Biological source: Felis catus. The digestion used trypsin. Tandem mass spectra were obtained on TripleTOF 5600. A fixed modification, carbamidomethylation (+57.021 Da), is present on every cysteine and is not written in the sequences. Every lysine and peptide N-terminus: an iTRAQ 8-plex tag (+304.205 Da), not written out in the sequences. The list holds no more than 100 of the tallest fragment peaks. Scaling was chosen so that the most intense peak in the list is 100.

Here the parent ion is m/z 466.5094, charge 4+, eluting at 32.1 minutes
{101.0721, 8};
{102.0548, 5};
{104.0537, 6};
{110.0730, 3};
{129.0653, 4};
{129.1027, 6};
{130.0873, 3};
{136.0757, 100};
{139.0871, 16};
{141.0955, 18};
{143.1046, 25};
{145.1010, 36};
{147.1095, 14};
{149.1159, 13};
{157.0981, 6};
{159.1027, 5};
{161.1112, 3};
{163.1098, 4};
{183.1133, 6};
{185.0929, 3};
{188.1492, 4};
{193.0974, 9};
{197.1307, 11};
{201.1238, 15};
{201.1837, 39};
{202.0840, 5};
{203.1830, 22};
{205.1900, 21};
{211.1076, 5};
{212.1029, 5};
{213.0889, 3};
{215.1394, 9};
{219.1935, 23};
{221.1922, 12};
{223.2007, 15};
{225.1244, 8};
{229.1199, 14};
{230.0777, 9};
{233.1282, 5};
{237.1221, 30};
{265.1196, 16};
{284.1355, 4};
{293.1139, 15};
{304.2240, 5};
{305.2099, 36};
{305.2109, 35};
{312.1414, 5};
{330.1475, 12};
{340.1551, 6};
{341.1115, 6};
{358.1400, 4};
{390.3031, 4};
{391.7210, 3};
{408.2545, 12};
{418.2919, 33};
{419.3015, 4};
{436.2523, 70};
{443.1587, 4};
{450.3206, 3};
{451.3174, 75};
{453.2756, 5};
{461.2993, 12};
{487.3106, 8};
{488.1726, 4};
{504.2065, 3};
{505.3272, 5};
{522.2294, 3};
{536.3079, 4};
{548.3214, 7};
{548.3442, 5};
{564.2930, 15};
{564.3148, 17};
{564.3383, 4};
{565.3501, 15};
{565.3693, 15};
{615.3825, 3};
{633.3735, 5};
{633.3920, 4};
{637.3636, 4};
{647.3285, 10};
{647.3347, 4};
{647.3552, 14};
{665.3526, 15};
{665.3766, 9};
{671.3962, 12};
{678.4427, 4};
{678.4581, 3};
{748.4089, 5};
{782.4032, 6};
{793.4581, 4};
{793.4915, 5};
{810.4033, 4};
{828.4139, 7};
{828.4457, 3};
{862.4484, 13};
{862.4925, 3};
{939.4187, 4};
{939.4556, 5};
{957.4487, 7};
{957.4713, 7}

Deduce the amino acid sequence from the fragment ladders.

The precursor ion (m/z 466.5094, charge 4+) has a neutral mass of 1862.008 Da.

Take water plus a proton (19.018) as the start and read the y series from the C-terminus:
y1 451.3174: +432.2996 = K(+304.21)
y2 565.3693: +114.0519 = N
y3 678.4427: +113.0734 = L/I
y4 793.4581: +115.0154 = D
How far from the last y ion to MH+? 1069.56 = residues left unassigned

The b ions, taken from the N-terminus, build up from a proton (1.007):
b1 436.2523: +435.2450 = M with the terminal +304.21
b2 564.3148: +128.0625 = Q
b3 665.3526: +101.0378 = T
b4 828.4139: +163.0613 = Y
b5 957.4713: +129.0574 = E

Across the two ladders, b 957.4713 to the complement of y 793.4581: 113.09 = L/I

The matching peptide is MQTYEIDLNK; 1862.007 Da is its calculated mass. The ladders do not distinguish L from I.

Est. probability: 99%
Fragment ions:
451.32: y1 +K
565.37: y2 +N
678.44: y3 +L
793.46: y4 +D
436.25: b1 +M
564.31: b2 +Q
665.35: b3 +T
828.41: b4 +Y
957.47: b5 +E
548.34: y2-NH3
647.36: b3-H2O
810.40: b4-H2O
939.46: b5-H2O
408.25: a1
536.31: a2
637.36: a3
101.07: Imm-Q
102.05: Imm-E
104.05: Imm-M
136.08: Imm-Y
305.21: intact tag